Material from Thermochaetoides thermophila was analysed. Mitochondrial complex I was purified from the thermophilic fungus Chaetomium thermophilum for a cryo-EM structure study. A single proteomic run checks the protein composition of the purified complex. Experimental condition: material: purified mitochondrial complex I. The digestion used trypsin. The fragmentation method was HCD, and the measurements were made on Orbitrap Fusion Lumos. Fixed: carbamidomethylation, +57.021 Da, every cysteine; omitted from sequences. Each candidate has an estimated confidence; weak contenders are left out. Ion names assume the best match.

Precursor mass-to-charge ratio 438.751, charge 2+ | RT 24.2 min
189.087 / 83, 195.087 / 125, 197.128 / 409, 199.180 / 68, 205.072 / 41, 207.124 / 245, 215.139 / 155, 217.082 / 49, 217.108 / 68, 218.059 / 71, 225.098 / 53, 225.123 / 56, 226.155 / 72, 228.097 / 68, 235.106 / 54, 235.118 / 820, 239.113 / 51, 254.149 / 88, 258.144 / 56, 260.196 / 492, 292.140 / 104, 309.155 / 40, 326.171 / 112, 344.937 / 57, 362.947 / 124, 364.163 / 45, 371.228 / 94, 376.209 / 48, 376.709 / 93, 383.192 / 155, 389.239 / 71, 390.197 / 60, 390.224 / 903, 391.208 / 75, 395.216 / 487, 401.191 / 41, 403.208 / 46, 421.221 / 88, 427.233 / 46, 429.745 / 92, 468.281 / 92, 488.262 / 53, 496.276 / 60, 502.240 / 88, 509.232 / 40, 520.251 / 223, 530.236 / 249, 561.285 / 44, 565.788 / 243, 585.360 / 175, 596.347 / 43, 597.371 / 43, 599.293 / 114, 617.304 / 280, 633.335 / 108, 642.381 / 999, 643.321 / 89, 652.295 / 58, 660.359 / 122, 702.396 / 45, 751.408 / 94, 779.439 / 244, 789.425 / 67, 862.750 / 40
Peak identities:
195.09 int HG
197.13 int PV
207.12 a2
217.11 b2-H2O
235.12 b2
254.15 int GPV
260.20 y2
292.14 b3
309.16 b6++
326.17 int PVE
371.23 y3-H2O
383.19 int GPVE
389.24 y3
390.22 y7++
391.21 int HGPV
429.75 p-H2O++
488.26 b5
585.36 y5
599.29 b6-H2O
617.30 b6
642.38 y6
779.44 y7
Best hit: PHGPVELK - 95%
Mods: none
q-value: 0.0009
Source protein: Succinate dehydrogenase [ubiquinone] flavoprotein subunit, mitochondrial (CTHT_0057970, G0SCP6)
Location: 618-625
Organism: Chaetomium thermophilum
Termini: one end was not made by the enzyme